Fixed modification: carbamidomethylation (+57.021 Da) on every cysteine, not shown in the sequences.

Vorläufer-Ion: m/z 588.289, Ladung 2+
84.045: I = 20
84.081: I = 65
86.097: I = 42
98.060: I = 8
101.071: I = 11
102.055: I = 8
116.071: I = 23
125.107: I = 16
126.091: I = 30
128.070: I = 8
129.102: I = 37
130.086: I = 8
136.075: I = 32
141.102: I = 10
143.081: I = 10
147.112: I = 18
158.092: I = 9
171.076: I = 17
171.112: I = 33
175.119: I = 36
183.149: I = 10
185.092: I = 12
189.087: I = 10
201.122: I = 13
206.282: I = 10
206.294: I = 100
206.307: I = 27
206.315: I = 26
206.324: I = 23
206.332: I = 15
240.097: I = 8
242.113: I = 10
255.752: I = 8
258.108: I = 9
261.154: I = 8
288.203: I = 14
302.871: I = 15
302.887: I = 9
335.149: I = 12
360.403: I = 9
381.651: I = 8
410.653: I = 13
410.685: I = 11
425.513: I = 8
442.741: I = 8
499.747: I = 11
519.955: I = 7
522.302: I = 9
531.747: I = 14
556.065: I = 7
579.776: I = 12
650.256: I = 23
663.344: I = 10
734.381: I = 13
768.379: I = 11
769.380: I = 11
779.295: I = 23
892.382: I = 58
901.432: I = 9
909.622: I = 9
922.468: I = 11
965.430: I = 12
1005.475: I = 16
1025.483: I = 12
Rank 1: (+42.01)-KLLEGEECR [0.70] or K(+42.01)LLEGEECR [0.25]
These differ only in where the modification sits.
Measured neutral mass: 1174.563 Da
Assigned peaks, assuming the first:
* 84.081 = imm K-NH3
* 892.382 = y7
* 86.097 = imm L/I
* 175.119 = y1
* 171.112 = b1
* 779.295 = y6
* 650.256 = y5
* 84.045 = imm E-H2O
* 335.149 = y2
* 579.776 = precursor-NH3 2+
* 158.092 = y1-NH3
* 102.055 = imm E

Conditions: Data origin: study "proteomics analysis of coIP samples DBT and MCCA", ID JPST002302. Origin (species): Mus musculus. Recorded for this sample: treatment: IgG control pull-down. Cleaved with trypsin. Acquired on Q Exactive with HCD.